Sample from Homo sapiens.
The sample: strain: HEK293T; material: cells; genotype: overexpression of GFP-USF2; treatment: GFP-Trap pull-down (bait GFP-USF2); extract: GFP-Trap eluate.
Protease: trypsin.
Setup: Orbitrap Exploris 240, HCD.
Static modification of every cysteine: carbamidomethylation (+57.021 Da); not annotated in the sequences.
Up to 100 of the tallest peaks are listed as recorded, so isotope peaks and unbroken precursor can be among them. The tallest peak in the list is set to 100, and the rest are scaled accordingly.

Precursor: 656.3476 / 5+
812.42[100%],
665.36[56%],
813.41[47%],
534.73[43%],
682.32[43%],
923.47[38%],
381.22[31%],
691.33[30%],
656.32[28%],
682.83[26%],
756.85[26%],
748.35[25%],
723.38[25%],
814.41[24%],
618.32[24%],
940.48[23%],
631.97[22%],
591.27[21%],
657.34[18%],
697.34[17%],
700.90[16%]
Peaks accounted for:
812.42 y7
665.36 y6
534.73 b9^2
682.32 b12-H2O^2
923.47 y8-NH3
381.22 y3
691.33 b12^2
682.83 b12-H2O^2 isotope
756.85 b13^2
618.32 b16^3
940.48 y8
591.27 b10^2
Ranking:
1) HIMGFSHEEILSMLKVVSSVLQFGNISFK [0.90]
PTMs: none | Calculated mass: 3276.7039 Da | Precursor error: -0.7 ppm | Bond coverage: 9 of 28 | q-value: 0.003 | Organism: Homo sapiens | Stretches of unproven order: H1-E9, L11-S12, L14-V16, V17-L21, G24-I26, S27-K29